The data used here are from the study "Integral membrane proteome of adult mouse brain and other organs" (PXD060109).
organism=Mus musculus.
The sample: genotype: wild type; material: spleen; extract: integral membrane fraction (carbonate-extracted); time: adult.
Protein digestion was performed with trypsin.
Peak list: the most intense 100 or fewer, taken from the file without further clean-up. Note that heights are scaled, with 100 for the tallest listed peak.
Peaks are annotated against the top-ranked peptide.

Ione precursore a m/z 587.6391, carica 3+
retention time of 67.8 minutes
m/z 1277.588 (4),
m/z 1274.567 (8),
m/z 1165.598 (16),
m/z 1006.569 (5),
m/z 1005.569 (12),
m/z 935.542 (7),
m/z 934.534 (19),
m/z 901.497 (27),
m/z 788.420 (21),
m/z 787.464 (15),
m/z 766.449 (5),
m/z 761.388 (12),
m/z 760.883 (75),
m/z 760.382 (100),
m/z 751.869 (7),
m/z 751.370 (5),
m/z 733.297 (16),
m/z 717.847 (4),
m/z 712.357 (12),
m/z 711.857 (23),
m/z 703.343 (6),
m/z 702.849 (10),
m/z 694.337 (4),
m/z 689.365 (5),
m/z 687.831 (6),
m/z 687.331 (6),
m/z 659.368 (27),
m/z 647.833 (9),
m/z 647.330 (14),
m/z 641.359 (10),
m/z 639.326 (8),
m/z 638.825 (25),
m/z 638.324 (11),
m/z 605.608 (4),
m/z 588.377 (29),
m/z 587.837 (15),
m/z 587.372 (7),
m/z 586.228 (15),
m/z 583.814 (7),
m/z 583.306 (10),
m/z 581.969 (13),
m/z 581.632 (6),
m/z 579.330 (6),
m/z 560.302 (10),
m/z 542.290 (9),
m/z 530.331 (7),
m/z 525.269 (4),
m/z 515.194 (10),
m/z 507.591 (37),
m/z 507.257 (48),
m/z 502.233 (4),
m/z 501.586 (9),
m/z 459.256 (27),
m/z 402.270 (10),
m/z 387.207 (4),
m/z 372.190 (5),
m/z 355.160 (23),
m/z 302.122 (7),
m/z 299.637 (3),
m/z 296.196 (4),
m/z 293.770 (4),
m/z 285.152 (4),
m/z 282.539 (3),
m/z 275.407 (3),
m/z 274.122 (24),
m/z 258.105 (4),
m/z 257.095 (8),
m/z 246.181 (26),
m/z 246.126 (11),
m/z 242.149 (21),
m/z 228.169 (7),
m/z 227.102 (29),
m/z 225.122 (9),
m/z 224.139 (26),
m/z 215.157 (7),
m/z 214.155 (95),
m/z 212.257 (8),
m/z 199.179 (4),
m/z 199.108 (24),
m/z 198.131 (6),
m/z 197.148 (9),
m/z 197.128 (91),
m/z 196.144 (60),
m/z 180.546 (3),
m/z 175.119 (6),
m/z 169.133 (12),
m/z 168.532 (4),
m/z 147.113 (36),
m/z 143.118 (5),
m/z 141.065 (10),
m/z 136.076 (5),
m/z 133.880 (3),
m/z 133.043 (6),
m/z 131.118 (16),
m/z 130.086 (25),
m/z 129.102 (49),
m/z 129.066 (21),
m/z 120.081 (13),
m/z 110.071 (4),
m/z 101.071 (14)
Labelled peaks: a1 101.071 | immonium F 120.081 | y1-H2O 129.102 | y1-NH3 130.086 | immonium C(cam) 133.043 | y1 147.113 | int PE-CO 199.108 | a2 214.155 | a2 M+1 215.157 | b2-H2O 224.139 | b2-NH3 225.122 | int PE 227.102 | y2-H2O 228.169 | b2 242.149 | y2 246.181 | int PEQ 355.160 | y4 402.270 | y8-NH3^2+ 459.256 | y13^3+ 507.257 | y13^3+ M+1 507.591 | int PEQC[Carbamidomethyl] 515.194 | y5 530.331 | p-H2O^3+ 581.632 | p-NH3^3+ 581.969 | y10^2+ 583.306 | int PEQC[Carbamidomethyl]A 586.228 | y11-H2O^2+ 638.324 | y11-NH3^2+ 638.825 | y11-NH3^2+ M+1 639.326 | y6-H2O 641.359 | y11^2+ 647.330 | y11^2+ M+1 647.833 | y6 659.368 | y12-H2O^2+ 702.849 | y12^2+ 711.857 | y12^2+ M+1 712.357 | int PEQC[Carbamidomethyl]AF 733.297 | y13-H2O^2+ 751.370 | y13-NH3^2+ 751.869 | y13^2+ 760.382 | y13^2+ M+1 760.883 | y13^2+ M+2 761.388 | y7 787.464 | y8 934.534 | y8 M+1 935.542 | y9 1005.569 | y9 M+1 1006.569 | y10 1165.598
Candidate sequences:
- QLPEQC[Carbamidomethyl]AFKEQGVVK 99%
Error: +1.6 ppm
Share of listed intensity explained: 65%
Bonds covered: 12 of 14
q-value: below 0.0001
Neutral mass: 1759.895 Da